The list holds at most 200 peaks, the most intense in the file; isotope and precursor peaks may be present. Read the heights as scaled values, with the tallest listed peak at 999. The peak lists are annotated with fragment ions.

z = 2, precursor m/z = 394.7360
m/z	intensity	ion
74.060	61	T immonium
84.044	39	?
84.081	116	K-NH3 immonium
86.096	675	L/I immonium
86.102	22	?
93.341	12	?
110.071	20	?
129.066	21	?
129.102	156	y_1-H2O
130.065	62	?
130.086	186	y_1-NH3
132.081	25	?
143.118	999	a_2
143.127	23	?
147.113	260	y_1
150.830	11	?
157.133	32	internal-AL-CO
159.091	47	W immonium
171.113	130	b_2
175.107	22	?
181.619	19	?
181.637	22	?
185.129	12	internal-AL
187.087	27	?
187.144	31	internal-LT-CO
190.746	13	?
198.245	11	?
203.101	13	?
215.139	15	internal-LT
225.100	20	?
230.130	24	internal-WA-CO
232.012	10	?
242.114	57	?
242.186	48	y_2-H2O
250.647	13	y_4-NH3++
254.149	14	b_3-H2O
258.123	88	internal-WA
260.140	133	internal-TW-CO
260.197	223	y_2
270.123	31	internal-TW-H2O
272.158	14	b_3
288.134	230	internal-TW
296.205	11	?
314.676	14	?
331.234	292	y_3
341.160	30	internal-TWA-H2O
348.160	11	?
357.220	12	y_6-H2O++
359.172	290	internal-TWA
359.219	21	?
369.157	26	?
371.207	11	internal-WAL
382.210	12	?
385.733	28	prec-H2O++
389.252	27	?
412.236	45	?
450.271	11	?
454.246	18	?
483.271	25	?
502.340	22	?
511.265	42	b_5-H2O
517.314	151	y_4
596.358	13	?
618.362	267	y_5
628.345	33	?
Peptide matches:
- GLTWALK [98%]
Molecular formula: C38H61N9O9; Precursor mass error: -2.3 ppm; Share of listed intensity explained: 86%; Backbone bonds with an ion: 5 of 6; Measured neutral mass: 787.457 Da; Peptide ends: one end was not made by the enzyme

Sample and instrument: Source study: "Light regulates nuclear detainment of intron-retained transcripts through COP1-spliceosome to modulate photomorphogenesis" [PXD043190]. The sample was taken from Arabidopsis thaliana. Experimental condition: genotype: DCS2 overexpression (YFP tag); treatment: immunoprecipitation bait DCS2 (YFP tag). Cleavage enzyme: trypsin. Instrument: Orbitrap Fusion; fragmentation: HCD.